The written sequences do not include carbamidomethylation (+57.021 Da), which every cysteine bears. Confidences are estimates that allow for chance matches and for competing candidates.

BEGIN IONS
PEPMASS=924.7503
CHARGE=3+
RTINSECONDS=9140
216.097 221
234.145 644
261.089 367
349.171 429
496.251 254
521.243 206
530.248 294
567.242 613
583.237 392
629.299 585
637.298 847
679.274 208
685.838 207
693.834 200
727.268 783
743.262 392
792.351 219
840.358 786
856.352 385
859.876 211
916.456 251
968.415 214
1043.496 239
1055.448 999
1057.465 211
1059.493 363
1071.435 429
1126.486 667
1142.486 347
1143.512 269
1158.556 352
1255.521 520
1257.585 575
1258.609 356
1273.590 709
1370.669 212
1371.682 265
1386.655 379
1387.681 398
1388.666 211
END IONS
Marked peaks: y2+ +SK at 234.145 | y3+ +D at 349.171 | y5+ +SM at 567.242 | y6+ +C at 727.268 | y7+ +L at 840.358 | y8+ +Q at 968.415 | y9+ +S at 1055.448 | y10+ +A at 1126.486 | y11+ +E at 1255.521 | b5+ at 496.251 | b10+ at 1059.493 | b10++ at 530.248 | b11+ +V at 1158.556 | b12+ +D at 1273.590 | b12++ at 637.298 | b13+ +L at 1386.655 | b13++ at 693.834 | b10-H2O++ at 521.243 | int. SQ at 216.097 | int. ME at 261.089
Top candidate: VTASHPFM(ox)TAVDLMEASQLCSMDSK
How sure: 0.98
Close rivals: n/a
Modifications: oxidation on M8
Molecular formula: C115H186N30O41S4
Theoretical neutral mass: 2771.2275 Da
Mass error: +0.6 ppm
Matched intensity: 61%
Backbone bonds with an ion: 14 of 24
Source protein: Origin recognition complex subunit 4 (ORC4, O43929)
Location: 290-314
Order taken from the database: V1-H5, P6-A10, S21-M22, S24-K25

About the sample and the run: The sample is from Homo sapiens. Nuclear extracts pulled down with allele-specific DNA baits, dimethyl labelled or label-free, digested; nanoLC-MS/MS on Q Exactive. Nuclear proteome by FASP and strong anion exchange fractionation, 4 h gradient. Experimental condition: strain: LoVo. Peptides were produced with trypsin as the protease. The method of fragmentation was HCD.